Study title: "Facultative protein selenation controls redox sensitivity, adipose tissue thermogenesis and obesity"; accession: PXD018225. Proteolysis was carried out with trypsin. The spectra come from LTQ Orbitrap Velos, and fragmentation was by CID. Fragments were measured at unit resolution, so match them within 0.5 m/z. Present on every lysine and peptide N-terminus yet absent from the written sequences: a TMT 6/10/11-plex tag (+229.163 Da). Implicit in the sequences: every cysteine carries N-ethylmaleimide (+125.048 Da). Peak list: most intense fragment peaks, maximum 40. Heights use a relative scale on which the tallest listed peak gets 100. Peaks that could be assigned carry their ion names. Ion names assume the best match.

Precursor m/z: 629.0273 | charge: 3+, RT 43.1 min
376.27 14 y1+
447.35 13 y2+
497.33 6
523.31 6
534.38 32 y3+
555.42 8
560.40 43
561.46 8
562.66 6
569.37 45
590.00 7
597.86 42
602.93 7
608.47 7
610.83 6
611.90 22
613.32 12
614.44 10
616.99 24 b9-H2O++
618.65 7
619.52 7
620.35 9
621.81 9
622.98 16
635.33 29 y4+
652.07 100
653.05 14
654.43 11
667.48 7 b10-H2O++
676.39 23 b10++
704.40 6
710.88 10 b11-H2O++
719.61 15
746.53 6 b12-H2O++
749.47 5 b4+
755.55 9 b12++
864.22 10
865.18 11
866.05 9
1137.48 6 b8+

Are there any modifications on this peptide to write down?
Nope.

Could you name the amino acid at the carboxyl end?
The residue is lysine (K).

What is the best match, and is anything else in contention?
REFSPFGSITSAK
Reliability: very high